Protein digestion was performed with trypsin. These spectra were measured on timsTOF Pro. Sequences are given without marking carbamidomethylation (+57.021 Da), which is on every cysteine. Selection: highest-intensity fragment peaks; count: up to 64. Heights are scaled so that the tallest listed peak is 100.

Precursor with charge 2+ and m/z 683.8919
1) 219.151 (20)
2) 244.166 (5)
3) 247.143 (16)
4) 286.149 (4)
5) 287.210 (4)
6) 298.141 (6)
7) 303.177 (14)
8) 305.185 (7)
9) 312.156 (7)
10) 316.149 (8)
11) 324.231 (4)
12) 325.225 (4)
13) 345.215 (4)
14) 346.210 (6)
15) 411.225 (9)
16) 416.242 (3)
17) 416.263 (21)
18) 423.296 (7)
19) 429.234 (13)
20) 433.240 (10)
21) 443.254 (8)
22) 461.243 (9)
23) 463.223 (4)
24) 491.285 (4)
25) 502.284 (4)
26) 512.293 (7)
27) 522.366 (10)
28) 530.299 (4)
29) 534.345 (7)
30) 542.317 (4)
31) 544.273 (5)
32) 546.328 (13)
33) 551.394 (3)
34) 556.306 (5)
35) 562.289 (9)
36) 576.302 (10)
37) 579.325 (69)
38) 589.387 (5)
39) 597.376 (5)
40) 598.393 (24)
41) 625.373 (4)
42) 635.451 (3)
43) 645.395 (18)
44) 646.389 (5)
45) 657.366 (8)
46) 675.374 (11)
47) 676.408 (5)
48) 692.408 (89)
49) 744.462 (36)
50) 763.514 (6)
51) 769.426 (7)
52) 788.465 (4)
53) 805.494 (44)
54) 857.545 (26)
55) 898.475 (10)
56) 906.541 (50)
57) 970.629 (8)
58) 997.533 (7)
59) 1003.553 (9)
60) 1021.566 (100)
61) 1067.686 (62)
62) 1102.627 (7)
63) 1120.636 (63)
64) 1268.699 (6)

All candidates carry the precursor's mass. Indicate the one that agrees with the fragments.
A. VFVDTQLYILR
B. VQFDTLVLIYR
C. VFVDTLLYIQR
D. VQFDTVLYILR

C fits best.

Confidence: near certain
Labelled peaks: a2 = 219.151 | b2 = 247.143 | y2-NH3 = 286.149 | internal-VDT-H2O = 298.141 | y2 = 303.177 | internal-VDT = 316.149 | b3 = 346.210 | y3 = 416.263 | internal-VDTL = 429.234 | b4 = 461.243 | internal-TLLY = 491.285 | y8-H2O++ = 502.284 | b5-H2O = 544.273 | b5 = 562.289 | y4 = 579.325 | b6-H2O = 657.366 | b6 = 675.374 | y5 = 692.408 | b7 = 788.465 | y6 = 805.494 | y7 = 906.541 | y8-H2O = 1003.553 | y8 = 1021.566 | y9-H2O = 1102.627 | y9 = 1120.636